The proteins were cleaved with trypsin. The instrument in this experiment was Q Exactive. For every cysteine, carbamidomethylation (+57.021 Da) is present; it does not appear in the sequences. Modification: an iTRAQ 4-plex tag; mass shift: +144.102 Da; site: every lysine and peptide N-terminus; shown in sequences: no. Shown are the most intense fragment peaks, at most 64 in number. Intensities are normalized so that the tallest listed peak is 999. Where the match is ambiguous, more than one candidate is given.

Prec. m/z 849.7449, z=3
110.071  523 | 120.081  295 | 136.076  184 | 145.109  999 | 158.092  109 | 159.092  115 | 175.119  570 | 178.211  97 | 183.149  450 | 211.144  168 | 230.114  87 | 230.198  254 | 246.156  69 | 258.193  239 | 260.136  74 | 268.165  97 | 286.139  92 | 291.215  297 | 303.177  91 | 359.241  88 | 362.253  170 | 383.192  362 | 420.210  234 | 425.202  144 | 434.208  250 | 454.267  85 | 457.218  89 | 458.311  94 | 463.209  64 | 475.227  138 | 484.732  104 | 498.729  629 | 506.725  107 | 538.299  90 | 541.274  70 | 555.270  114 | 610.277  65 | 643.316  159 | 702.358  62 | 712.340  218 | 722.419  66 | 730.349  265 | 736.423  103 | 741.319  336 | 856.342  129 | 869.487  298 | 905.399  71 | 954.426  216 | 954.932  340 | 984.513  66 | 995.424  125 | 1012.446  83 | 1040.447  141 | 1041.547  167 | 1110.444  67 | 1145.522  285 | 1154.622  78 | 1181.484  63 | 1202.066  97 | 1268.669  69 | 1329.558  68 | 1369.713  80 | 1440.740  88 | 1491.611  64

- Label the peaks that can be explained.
  175.119 y1
303.177 y3
463.209 y4
610.277 y5
741.319 y6
856.342 y7
1012.446 y8
506.725 y8++
954.426 y16++
1040.447 y18++
1145.522 y20++
258.193 b1
158.092 y1-NH3
995.424 y8-NH3
1110.444 y9-NH3
1181.484 y10-NH3
1491.611 y12-NH3
230.198 a1
268.165 PIG internal
286.139 IGD internal
383.192 PIGD internal
120.081 imm(F)
136.076 imm(Y)
145.109 cleaved tag
954.932 y16++ iso1

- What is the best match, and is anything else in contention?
  * LPIGDVATQYFADRDMFCAGR (confidence 99%)